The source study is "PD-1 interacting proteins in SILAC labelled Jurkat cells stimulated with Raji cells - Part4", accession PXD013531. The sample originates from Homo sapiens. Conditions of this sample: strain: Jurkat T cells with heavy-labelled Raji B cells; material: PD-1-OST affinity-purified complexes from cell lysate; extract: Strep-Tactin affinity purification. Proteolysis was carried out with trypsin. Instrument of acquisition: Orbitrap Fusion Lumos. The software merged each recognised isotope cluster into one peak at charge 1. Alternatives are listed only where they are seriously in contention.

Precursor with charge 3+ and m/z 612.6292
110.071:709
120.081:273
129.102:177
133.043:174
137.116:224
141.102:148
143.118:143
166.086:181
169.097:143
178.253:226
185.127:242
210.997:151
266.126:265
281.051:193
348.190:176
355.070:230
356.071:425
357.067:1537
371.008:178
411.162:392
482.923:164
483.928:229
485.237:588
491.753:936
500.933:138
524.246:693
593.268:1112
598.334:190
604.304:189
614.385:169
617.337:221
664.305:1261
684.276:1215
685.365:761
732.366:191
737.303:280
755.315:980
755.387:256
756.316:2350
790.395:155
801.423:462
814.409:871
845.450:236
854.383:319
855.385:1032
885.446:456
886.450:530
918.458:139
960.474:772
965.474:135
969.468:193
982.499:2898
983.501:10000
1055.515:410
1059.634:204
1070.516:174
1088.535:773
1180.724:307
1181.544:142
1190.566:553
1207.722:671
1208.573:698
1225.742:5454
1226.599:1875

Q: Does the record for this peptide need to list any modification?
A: Yes - carbamidomethylation on C6 and a heavy SILAC label on R16.

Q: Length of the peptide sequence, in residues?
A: It contains 16 residues.

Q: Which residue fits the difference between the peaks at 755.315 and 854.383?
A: Subtraction gives 99.068, which matches the residue mass of valine (V) (99.068).

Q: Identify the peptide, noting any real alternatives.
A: HSADIC[+57.0215]AVPAESHIYR[+10.0083]
Probability correct: 99%
Competing matches: none

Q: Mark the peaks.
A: 110.071 -> imm(H); 133.043 -> imm(C(cam)); 166.086 -> y2-NH3++; 185.127 -> y1; 348.190 -> y2; 411.162 -> b4; 491.753 -> y8++; 524.246 -> b5; 598.334 -> y4; 684.276 -> b6; 685.365 -> y5; 737.303 -> b7-H2O; 755.315 -> b7; 814.409 -> y6; 854.383 -> b8; 885.446 -> y7; 965.474 -> y8-NH3; 982.499 -> y8

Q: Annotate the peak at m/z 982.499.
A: For m/z 982.499, the assignment is y8: the last 8 residues (PAESHIYR), charge 1+.

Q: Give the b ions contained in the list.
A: b4, b5, b6, b7 and b8.

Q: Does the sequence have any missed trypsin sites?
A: There are none.

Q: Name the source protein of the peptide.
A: Leukocyte antigen CD37 (CD37, P11049), residues 212 to 227.